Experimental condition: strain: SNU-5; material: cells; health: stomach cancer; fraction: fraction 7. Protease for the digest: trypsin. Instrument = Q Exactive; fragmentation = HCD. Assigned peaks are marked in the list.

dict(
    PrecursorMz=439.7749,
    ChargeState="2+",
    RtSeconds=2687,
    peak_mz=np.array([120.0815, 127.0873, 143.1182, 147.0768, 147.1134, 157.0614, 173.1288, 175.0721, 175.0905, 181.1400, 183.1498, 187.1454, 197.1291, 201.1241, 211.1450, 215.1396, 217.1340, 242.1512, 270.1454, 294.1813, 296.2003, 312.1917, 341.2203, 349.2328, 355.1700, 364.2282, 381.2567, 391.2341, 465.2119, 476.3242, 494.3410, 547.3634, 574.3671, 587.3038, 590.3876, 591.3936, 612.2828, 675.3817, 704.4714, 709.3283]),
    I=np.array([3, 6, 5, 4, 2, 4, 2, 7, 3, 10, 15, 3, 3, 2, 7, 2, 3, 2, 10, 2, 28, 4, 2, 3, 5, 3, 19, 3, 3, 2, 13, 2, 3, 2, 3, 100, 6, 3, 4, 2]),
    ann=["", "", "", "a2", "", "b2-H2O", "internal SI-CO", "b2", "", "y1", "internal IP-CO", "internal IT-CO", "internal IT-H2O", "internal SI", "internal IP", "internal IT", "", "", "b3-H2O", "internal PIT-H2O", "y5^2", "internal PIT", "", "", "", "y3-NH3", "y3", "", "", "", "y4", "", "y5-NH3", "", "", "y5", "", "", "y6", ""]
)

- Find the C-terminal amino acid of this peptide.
  Residue: arginine (R).

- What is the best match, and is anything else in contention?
  SSIPITVR[Label:13C(6)], 99%

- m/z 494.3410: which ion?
  m/z 494.3410 = y4; the last 4 residues (ITVR), charge 1+.

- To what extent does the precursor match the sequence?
  Calculated m/z 439.7737 implies an error of +2.7 ppm.